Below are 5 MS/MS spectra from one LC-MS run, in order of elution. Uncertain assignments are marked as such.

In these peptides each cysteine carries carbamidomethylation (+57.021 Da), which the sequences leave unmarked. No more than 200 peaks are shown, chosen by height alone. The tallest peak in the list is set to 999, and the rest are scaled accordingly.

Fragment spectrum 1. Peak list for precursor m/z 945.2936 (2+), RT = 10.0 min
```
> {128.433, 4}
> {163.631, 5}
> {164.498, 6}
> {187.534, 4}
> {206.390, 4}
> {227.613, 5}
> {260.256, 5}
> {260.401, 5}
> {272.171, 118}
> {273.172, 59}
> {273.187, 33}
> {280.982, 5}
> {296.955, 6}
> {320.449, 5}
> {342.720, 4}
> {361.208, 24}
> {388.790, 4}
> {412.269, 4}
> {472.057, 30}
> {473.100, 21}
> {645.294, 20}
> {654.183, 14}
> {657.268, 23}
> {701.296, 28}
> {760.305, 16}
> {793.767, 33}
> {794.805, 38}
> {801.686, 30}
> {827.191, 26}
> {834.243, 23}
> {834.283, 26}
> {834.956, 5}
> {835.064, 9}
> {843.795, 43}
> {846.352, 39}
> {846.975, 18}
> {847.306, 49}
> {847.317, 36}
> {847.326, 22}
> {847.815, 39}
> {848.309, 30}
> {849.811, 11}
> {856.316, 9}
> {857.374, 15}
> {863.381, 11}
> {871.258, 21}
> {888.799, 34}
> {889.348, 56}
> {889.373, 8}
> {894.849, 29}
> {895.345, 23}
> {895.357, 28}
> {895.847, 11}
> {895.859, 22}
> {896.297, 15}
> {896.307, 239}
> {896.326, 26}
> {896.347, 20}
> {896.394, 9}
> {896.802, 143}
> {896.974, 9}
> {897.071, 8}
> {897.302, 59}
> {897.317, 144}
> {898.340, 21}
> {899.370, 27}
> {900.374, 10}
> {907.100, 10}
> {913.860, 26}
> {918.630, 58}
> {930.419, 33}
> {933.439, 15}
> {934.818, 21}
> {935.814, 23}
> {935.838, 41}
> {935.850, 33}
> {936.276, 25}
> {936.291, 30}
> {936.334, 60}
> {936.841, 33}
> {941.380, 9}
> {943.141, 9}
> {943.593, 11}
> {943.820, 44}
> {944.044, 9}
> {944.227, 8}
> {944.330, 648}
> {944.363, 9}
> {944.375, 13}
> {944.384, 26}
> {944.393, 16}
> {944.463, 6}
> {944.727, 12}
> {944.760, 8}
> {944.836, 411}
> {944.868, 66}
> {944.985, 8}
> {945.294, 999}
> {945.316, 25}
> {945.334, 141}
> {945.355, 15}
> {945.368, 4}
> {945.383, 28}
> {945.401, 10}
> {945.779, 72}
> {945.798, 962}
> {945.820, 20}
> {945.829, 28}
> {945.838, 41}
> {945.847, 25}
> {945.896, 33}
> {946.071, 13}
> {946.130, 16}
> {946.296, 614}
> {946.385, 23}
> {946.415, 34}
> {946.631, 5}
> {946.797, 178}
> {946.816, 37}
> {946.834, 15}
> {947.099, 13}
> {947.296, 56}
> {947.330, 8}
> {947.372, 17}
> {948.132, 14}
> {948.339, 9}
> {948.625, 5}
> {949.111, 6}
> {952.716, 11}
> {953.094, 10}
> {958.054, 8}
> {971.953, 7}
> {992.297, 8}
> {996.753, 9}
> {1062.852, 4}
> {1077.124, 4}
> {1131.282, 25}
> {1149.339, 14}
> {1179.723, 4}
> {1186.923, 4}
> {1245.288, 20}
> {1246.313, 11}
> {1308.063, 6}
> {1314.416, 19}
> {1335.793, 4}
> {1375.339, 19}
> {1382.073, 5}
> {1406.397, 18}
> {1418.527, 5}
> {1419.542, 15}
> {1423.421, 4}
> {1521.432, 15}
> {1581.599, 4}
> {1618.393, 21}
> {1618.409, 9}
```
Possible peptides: unknown

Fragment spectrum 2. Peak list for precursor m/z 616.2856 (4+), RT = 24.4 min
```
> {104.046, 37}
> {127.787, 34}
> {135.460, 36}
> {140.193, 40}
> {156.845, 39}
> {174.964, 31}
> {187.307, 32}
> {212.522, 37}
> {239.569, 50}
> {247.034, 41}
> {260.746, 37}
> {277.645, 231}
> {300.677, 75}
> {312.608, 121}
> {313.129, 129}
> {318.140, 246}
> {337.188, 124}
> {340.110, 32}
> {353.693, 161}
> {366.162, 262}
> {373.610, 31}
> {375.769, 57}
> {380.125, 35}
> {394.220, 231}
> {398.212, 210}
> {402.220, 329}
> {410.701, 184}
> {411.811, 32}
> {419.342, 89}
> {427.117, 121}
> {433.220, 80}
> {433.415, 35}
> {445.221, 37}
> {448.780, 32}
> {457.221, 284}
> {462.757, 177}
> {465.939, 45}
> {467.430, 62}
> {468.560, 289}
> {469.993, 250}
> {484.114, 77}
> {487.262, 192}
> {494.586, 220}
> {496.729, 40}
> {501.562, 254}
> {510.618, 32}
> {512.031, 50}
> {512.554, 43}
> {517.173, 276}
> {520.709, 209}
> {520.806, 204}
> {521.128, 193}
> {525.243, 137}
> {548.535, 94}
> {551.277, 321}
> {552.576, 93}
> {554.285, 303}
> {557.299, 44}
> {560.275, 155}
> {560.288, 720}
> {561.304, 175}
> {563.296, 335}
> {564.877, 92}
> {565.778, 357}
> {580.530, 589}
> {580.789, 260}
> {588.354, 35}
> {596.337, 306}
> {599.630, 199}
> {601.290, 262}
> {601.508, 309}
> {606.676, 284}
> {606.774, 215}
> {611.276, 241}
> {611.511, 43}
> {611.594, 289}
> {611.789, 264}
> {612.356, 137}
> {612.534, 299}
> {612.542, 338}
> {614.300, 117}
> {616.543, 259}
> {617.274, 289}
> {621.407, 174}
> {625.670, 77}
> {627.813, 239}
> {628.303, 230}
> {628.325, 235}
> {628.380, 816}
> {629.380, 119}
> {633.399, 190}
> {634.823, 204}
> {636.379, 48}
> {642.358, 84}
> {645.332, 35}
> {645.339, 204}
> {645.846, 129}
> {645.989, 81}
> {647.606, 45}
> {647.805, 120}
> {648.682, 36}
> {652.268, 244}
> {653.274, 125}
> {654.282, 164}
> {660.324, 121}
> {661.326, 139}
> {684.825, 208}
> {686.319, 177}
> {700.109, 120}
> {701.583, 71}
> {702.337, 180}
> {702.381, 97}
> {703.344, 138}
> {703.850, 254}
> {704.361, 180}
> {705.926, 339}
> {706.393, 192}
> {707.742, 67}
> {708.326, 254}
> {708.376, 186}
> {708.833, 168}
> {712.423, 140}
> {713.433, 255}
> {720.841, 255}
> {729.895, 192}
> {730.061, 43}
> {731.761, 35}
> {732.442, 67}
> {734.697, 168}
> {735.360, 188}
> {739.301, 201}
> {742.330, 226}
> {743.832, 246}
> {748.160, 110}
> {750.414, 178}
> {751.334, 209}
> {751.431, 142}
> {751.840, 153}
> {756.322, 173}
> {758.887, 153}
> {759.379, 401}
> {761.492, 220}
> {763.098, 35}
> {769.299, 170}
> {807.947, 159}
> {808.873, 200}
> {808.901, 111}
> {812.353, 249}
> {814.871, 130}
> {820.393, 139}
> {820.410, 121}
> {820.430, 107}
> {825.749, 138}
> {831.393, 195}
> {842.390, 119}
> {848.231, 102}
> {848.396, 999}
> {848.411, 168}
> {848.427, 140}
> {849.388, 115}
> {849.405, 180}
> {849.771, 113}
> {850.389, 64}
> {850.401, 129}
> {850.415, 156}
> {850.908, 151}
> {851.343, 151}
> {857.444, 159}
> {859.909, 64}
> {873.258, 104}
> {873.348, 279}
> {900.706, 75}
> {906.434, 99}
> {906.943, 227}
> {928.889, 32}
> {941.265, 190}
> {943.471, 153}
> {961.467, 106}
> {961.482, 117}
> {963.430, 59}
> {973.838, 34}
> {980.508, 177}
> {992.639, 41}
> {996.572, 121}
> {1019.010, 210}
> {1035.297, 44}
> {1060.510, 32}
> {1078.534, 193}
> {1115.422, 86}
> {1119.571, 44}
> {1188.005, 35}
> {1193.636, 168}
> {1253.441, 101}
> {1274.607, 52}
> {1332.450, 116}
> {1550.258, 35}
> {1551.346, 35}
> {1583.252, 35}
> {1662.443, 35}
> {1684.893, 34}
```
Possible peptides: {"SGTT(ph)PKPVINST(ph)PGRT(ph)PLRDK": 0.25, "S(ph)GTTPKPVINST(ph)PGRT(ph)PLRDK": 0.15, "SGTT(ph)PKPVINS(ph)TPGRT(ph)PLRDK": 0.10, "S(ph)GTTPKPVINS(ph)TPGRT(ph)PLRDK": 0.05, "something else": 0.45}
Fragment assignments, assuming the first: 628.38 is y5+, 1119.57 is y9+, 560.29 is y9++, 751.33 is y12++, 652.27 is b6+, 848.40 is b8+, 961.48 is b9+, 742.33 is y12-H2O++, 758.89 is y13-H3PO4++, 848.41 is y14-H2O++, 961.47 is y16-NH3++, 366.16 is b7-H2O++, 750.41 is b8-H3PO4+, 943.47 is b9-H2O+, 611.79 is precursor-H2O++++, 380.13 is internal TT(ph)P, 702.34 is internal PGRT(ph)PL, 629.38 is y5+ isotope, 653.27 is b6+ isotope, 703.34 is internal PGRT(ph)PL isotope, 751.84 is y12++ isotope

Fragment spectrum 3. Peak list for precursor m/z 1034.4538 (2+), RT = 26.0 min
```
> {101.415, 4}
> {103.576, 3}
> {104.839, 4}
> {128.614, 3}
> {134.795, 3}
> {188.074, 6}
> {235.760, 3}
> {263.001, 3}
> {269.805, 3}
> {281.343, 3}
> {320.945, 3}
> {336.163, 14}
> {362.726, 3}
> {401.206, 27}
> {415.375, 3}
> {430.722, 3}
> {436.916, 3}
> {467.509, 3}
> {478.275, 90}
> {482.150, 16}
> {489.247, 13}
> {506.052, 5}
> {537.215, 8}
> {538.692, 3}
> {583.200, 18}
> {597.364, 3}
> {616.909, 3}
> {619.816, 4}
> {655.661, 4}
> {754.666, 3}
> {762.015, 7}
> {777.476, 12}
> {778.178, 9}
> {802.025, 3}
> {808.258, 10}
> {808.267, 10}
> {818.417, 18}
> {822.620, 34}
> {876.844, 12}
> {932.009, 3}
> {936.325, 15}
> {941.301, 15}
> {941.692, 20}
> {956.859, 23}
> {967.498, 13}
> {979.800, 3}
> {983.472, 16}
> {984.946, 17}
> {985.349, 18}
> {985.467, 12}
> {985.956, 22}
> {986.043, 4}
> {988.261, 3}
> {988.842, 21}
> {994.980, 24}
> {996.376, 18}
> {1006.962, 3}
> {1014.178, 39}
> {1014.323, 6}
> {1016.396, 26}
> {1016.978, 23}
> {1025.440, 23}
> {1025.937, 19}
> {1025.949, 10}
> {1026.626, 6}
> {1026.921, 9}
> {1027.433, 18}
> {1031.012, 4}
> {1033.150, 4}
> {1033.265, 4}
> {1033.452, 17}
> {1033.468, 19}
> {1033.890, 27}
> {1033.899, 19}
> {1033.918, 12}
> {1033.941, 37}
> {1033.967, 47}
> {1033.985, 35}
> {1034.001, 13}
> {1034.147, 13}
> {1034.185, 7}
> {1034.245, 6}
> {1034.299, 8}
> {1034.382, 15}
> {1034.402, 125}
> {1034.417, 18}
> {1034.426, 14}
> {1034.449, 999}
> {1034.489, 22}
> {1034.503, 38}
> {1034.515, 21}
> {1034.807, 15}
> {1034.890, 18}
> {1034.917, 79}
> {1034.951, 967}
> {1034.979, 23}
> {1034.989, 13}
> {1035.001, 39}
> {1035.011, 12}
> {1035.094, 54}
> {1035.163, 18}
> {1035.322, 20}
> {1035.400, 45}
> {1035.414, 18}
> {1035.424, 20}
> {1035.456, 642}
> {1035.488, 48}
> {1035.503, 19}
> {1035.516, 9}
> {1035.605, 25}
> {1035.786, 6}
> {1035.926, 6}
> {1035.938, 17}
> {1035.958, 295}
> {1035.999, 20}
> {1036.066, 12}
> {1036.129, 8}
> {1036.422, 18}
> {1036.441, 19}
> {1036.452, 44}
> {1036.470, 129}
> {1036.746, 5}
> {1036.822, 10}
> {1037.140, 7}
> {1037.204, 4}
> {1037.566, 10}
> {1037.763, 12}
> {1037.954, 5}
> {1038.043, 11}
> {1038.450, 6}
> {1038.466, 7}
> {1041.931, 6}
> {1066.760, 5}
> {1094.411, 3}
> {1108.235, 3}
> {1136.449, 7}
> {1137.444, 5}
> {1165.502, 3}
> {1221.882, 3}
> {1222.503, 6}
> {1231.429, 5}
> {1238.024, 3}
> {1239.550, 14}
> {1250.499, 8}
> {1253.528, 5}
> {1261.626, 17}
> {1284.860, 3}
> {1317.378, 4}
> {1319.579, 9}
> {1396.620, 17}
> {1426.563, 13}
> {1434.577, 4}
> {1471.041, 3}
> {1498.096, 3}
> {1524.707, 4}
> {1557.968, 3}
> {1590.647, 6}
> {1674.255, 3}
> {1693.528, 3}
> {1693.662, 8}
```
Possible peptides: no confident match

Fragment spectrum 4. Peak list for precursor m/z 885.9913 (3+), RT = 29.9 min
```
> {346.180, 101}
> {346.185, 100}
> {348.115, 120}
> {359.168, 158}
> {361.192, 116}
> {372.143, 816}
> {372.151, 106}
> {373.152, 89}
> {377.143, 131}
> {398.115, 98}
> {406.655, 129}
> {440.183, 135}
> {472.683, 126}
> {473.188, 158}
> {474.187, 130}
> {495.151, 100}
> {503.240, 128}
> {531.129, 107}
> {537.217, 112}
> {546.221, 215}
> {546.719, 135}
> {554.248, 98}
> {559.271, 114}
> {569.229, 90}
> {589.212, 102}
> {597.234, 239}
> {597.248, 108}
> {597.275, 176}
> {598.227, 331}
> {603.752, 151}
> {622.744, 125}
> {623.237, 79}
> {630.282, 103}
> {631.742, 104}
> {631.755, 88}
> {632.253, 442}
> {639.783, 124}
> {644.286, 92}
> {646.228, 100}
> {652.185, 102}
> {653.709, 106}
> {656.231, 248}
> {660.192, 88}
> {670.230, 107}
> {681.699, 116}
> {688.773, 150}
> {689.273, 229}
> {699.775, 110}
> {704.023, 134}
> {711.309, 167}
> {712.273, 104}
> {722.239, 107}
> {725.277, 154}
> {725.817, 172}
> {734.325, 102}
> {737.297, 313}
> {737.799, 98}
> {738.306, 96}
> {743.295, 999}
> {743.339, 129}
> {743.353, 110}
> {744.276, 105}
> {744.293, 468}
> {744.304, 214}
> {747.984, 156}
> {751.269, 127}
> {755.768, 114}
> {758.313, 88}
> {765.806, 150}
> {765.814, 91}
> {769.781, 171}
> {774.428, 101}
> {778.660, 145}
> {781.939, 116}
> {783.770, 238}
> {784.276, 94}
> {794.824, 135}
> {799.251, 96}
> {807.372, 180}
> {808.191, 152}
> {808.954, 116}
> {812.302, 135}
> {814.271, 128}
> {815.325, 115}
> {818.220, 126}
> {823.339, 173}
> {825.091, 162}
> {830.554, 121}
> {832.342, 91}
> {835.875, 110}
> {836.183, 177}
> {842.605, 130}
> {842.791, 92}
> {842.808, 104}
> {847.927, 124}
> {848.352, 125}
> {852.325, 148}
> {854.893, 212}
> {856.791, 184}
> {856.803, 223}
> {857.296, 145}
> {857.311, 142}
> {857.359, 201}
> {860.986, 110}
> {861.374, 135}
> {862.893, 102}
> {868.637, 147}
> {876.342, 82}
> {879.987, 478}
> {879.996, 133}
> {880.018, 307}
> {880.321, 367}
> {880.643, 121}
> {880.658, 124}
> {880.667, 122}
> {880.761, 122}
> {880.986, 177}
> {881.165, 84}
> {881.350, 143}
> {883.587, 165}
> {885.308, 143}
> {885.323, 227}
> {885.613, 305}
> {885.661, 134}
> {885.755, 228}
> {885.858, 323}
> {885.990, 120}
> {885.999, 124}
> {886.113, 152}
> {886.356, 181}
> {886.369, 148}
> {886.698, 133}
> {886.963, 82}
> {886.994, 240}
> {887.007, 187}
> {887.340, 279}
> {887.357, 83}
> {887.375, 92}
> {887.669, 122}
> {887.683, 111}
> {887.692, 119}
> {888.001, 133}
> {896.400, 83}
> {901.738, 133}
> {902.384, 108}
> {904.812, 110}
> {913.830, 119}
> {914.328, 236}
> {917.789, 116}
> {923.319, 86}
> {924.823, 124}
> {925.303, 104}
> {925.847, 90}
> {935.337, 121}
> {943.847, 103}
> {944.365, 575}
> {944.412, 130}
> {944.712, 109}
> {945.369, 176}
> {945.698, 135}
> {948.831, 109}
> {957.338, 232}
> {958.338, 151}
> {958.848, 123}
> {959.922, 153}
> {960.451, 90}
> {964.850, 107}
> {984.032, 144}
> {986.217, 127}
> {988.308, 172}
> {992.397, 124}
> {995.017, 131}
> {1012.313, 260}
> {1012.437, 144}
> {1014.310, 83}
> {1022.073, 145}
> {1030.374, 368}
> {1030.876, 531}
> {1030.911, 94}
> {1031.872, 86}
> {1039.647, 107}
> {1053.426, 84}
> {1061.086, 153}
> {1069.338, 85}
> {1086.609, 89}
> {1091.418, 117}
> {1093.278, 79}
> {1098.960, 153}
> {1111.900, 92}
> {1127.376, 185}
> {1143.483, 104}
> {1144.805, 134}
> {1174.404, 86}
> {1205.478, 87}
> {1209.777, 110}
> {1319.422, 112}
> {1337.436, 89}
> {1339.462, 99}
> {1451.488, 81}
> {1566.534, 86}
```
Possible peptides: {"GFGDGYN(deam)GY(ph)GGGPGGGNFGGSPGY(ph)GGGR": 0.70, "something else": 0.30}
Fragment assignments: 346.19 is y4+, 589.21 is y5+, 646.23 is y6+, 743.30 is y7+, 372.14 is y7++, 944.37 is y10+, 472.68 is y10++, 1091.42 is y11+, 546.22 is y11++, 1205.48 is y12+, 631.76 is y13++, 688.77 is y15++, 737.30 is y16++, 765.81 is y17++, 1030.37 is y22++, 1111.90 is y23++, 377.14 is b4+, 597.23 is b6+, 1012.31 is b9+, 1069.34 is b10+, 1337.44 is b14+, 1451.49 is b16+, 812.30 is y8-H2O+, 406.66 is y8-H2O++, 537.22 is y11-H2O++, 622.74 is y13-H2O++, 623.24 is y13-NH3++, 935.34 is y20-H2O++, 751.27 is b8-H2O+, 1319.42 is b14-H2O+, 879.99 is precursor-H2O+++, 885.99 is precursor+++, 546.72 is y11++ isotope, 689.27 is y15++ isotope, 737.80 is y16++ isotope, 738.31 is y16++ 2nd isotope, 880.32 is precursor-H2O+++ isotope, 880.66 is precursor-H2O+++ 2nd isotope, 880.99 is precursor-H2O+++ 3rd isotope, 945.37 is y10+ isotope, 1030.88 is y22++ isotope

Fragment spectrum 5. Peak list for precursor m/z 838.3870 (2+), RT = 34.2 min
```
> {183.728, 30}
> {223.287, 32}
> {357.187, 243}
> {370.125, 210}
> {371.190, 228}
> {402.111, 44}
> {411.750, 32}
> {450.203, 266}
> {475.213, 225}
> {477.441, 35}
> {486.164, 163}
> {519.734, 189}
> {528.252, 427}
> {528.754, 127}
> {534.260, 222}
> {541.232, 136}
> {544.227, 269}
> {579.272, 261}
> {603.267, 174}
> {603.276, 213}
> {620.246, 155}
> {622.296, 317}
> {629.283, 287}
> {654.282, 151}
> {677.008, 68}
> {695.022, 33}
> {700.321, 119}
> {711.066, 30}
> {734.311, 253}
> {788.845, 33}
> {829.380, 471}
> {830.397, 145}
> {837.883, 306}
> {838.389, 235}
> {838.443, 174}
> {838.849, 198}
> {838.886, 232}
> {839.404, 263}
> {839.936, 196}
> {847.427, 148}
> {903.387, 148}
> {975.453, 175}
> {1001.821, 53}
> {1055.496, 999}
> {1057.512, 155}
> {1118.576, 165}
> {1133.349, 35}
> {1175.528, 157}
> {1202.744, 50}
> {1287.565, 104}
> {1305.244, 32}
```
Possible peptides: {"LEQEEAELLTY(ph)TR isolated at M+1": 0.25, "something else": 0.75}
Fragment assignments: 620.25 is y4+, 975.45 is y7+, 1175.53 is y9+, 371.19 is b3+, 629.28 is b5+, 700.32 is b6+, 579.27 is y9-H2O++, 1287.57 is y10-NH3+, 829.38 is precursor-NH3++, 837.88 is precursor++, 838.39 is precursor++ isotope, 838.89 is precursor++ 2nd isotope

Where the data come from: The sample originates from Homo sapiens. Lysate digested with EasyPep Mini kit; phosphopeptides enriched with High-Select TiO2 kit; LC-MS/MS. Sample details: strain: HEK293T; material: cell lysate; extract: TiO2 phosphopeptide enrichment. The digesting enzyme was trypsin.